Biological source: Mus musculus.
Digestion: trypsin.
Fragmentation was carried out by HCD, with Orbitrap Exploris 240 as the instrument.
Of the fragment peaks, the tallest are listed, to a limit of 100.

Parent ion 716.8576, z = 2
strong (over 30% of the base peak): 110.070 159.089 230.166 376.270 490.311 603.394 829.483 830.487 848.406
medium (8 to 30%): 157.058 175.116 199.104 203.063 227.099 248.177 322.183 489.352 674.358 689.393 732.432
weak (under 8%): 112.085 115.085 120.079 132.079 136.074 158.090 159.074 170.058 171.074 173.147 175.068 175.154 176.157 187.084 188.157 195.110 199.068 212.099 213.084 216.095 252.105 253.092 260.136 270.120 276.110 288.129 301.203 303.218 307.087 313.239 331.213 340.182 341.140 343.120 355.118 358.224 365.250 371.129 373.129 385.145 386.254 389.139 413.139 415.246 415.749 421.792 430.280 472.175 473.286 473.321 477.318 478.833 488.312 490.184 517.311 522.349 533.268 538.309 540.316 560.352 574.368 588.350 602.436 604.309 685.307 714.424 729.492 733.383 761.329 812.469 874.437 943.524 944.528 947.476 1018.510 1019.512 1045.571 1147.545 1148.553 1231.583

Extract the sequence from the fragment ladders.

Precursor m/z = 716.8576, charge = 2+, neutral mass = 1431.701 Da.

y series from the C-terminal end, starting value H2O + H+ (19.018):
y1 376.270: +357.252 = K(+229.16)
y2 490.311: +114.041 = N
y3 603.394: +113.083 = L/I
y4 732.432: +129.038 = E
y5 829.483: +97.051 = P
y6 943.524: +114.041 = N
From the last y ion to the whole peptide (MH+): 489.18 = unidentified residues

b ions in order from the N-terminus, measured from a proton (1.007):
b2 203.063: +202.056 = tentatively D + S, order unknown
b3 389.139: +186.076 = W
b4 490.184: +101.045 = T

Result: [gap 202.056]WTNPELNK[+229.1629], incomplete where a mass is shown. L is written for L/I.

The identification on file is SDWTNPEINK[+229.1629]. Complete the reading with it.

Gap 202.056 -> SD (202.059)
The whole peptide comes to 1431.720 Da, against 1431.701 measured.

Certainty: high
Assignments: 159.09 -> imm. W, 175.07 -> a2, 203.06 -> b2, 230.17 -> whole tag, 340.18 -> internal PEI, 341.14 -> internal NPE, 371.13 -> b3-H2O, 376.27 -> y1, 389.14 -> b3, 415.25 -> y5++, 472.18 -> b4-H2O, 473.29 -> y2-NH3, 490.18 -> b4, 490.31 -> y2, 603.39 -> y3, 714.42 -> y4-H2O, 732.43 -> y4, 829.48 -> y5, 943.52 -> y6